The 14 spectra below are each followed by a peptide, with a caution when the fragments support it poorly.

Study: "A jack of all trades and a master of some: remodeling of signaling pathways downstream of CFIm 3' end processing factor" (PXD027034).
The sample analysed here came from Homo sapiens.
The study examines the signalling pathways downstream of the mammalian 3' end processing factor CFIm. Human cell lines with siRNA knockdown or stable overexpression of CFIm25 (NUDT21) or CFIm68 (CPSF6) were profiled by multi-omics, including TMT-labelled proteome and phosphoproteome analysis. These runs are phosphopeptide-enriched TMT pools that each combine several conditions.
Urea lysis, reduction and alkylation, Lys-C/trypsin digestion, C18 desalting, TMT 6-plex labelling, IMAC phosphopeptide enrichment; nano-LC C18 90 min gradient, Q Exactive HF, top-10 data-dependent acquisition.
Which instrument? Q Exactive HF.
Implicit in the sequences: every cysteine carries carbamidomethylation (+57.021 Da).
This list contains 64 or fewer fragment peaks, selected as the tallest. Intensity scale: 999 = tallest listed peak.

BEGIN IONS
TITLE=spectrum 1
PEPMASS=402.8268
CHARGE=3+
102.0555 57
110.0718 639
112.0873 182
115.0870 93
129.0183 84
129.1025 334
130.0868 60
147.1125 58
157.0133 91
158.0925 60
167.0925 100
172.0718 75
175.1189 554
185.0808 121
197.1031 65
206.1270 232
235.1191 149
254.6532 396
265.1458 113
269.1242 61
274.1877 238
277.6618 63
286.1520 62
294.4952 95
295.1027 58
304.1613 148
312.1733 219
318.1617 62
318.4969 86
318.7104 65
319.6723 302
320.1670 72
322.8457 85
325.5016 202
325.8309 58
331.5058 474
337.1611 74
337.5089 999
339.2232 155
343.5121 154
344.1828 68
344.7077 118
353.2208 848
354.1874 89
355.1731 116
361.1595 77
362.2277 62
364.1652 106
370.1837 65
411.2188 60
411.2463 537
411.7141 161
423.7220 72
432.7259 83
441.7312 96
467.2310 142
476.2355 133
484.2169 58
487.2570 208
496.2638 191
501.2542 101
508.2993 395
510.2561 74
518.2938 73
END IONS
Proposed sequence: unidentified

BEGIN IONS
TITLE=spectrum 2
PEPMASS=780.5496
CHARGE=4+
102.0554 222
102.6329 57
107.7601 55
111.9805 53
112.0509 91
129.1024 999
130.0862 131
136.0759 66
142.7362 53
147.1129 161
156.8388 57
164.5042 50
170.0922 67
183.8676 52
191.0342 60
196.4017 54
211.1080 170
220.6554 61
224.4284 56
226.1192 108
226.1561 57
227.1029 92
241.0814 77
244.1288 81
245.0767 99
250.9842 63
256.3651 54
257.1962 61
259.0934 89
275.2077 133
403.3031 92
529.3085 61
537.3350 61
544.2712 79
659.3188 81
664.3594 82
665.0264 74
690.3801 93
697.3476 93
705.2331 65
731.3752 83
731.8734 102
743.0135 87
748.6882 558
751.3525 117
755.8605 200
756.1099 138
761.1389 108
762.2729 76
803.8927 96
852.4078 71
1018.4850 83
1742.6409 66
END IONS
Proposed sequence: unassigned

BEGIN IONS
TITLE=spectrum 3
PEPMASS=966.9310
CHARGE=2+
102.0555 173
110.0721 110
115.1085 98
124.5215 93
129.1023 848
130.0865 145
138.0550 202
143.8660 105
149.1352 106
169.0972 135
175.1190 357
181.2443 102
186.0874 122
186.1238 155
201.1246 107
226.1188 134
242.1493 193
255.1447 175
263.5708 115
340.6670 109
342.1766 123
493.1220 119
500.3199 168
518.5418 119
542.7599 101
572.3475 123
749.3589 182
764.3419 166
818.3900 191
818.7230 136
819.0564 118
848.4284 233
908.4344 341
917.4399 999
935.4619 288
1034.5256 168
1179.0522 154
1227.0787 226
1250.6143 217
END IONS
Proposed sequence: unknown

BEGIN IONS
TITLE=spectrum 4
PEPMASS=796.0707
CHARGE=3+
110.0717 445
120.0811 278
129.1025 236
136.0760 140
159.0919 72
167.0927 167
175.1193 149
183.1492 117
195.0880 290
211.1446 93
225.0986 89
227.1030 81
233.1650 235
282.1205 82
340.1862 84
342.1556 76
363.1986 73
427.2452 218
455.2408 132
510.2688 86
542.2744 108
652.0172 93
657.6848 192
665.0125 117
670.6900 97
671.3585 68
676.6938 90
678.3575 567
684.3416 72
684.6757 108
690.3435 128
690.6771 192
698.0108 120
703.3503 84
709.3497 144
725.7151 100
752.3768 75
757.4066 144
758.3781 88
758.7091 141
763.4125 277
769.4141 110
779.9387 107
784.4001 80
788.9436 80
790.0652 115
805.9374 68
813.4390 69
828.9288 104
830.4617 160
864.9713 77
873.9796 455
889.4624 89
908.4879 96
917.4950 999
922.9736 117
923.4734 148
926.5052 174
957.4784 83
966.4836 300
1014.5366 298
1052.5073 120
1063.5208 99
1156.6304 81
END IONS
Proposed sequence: no reliable match

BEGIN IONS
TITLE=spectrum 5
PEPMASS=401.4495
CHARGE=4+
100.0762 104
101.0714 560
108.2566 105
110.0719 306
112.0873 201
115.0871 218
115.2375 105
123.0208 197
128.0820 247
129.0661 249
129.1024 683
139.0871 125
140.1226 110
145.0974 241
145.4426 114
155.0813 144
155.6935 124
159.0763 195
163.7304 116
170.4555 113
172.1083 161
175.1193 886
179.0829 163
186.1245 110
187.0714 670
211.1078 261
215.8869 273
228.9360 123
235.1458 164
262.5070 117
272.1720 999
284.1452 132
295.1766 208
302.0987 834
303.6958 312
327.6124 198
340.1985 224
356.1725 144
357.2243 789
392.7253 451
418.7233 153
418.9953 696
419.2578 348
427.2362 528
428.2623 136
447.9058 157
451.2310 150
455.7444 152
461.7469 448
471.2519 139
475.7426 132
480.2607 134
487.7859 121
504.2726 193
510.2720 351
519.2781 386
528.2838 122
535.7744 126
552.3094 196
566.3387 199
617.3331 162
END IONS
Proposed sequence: no confident match

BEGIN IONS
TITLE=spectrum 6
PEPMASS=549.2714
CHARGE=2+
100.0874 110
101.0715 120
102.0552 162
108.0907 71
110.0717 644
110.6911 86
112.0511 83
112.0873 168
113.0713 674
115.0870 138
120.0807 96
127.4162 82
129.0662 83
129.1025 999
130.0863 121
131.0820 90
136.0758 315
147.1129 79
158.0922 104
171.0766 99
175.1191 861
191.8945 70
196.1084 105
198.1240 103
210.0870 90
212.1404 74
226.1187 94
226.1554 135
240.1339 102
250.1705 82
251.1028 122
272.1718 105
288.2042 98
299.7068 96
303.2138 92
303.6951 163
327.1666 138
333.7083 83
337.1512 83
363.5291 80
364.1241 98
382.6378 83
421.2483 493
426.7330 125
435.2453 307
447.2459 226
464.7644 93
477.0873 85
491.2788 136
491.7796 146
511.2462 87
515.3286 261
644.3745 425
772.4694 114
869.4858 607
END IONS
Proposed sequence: unassigned

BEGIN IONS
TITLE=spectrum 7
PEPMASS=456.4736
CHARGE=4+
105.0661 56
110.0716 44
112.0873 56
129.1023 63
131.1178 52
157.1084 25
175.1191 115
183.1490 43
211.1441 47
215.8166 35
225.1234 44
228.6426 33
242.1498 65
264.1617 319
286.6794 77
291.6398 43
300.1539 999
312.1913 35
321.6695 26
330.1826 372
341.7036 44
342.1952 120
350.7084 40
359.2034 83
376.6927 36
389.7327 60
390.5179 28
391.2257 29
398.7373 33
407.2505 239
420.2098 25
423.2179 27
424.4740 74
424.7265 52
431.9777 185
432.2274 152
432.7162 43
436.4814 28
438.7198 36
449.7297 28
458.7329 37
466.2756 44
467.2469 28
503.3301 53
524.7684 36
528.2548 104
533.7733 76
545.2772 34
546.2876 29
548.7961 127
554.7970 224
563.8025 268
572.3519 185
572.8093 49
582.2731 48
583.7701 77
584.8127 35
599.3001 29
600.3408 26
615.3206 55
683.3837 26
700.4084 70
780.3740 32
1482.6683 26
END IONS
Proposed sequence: none found

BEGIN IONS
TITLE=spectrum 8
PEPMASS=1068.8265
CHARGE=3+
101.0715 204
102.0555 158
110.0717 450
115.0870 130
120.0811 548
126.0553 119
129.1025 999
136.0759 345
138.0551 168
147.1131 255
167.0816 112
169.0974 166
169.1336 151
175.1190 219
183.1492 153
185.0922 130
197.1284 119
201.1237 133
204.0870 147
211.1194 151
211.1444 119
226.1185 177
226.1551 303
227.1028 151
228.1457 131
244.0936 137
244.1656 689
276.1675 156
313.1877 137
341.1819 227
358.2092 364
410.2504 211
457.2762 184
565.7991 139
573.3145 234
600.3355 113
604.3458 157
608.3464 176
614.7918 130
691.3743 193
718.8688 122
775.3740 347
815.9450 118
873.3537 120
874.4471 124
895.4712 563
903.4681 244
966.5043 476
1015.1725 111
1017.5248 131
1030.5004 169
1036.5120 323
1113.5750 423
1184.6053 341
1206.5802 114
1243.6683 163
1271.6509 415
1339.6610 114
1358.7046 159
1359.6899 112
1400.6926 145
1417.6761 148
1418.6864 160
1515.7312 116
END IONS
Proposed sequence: ARLS(ph)YSDKNLIDSM(ox)DQSAFAGFSFVNPK, probability 90%; or ARLSYS(ph)DKNLIDSM(ox)DQSAFAGFSFVNPK, probability 10%
Positional isomers that this scan does not fully resolve.
Marked peaks (best match): 129.1025 [y1-H2O]; 244.1656 [y2]; 895.4712 [y8]; 120.0811 [imm F]; 966.5043 [y9]; 1113.5750 [y10]; 1271.6509 [y12]; 358.2092 [y3]; 775.3740 [b7-H3PO4]; 136.0759 [imm Y]; 1184.6053 [y11]; 226.1551 [y2-H2O]; 147.1131 [y1]; 903.4681 [b8-H3PO4]; 573.3145 [b5-H3PO4]; 341.1819 [y3-NH3]; 410.2504 [b4-H3PO4]; 101.0715 [imm Q]; 691.3743 [y6]; 457.2762 [y4]; 1243.6683 [b11-H3PO4]; 1358.7046 [b12-H3PO4]; 604.3458 [y5]; 211.1194 [b2-NH3]; 565.7991 [b10-H3PO4²⁺]; 244.0936 [int DQ]; 228.1457 [b2]; 614.7918 [b10²⁺]; 873.3537 [b7]; 1359.6899 [b12-H3PO4 M+1]

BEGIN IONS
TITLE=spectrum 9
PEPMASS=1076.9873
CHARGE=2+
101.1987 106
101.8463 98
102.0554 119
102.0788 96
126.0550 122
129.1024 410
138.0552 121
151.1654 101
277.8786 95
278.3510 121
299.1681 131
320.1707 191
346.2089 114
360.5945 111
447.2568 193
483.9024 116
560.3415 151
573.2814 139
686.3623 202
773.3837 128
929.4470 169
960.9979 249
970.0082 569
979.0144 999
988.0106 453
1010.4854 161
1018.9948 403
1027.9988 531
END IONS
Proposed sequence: unknown

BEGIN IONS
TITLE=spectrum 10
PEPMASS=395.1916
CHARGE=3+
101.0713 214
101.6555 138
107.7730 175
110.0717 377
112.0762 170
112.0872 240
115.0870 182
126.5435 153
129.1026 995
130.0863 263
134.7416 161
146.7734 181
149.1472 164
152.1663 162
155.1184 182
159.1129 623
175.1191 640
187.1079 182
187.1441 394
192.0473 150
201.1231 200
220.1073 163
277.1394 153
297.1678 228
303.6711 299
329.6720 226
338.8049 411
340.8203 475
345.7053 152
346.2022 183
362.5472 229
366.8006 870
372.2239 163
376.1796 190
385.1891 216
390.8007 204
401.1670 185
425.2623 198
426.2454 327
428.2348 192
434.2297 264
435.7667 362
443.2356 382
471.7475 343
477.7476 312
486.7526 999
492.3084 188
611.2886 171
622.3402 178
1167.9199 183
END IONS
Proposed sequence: none found

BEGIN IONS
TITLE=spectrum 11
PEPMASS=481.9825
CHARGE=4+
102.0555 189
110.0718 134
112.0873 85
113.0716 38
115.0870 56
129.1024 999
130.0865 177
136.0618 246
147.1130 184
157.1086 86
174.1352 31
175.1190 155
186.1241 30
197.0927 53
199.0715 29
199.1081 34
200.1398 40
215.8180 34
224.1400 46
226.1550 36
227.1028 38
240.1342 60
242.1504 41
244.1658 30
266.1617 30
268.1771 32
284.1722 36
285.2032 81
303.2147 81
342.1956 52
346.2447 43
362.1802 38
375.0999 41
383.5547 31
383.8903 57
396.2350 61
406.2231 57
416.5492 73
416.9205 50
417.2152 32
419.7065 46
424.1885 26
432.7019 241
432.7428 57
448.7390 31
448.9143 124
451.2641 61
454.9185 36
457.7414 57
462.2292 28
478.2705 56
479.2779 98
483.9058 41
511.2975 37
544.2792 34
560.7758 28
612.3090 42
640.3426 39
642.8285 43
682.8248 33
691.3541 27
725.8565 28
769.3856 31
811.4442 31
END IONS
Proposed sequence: unidentified

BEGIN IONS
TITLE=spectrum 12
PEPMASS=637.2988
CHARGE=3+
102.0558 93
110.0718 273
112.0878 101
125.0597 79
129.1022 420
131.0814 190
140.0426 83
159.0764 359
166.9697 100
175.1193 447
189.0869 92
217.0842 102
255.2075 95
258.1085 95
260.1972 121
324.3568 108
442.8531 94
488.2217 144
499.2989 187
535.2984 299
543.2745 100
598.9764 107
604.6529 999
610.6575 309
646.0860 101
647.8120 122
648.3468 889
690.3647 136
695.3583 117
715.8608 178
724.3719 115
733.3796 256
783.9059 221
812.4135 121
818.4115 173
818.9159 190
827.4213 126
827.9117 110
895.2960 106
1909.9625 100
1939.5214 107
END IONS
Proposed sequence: unknown

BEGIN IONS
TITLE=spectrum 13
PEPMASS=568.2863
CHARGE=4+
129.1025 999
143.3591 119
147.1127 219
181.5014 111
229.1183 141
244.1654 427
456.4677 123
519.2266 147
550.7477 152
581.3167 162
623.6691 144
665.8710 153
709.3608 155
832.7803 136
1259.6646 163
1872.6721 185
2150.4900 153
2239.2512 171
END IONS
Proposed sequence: no peptide assigned

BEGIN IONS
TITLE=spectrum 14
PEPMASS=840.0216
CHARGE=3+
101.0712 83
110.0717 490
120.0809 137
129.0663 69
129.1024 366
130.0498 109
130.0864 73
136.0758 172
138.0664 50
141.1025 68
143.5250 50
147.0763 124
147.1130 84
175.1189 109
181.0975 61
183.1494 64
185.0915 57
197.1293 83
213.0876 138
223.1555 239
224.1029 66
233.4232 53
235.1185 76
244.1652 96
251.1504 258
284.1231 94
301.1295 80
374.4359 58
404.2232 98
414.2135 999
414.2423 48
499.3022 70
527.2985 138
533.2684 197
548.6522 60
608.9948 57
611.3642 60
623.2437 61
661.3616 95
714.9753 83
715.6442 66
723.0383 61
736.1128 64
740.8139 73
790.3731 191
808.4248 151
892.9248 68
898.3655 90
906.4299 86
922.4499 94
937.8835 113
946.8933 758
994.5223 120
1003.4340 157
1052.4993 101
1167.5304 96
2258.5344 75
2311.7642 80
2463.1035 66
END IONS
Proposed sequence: no reliable match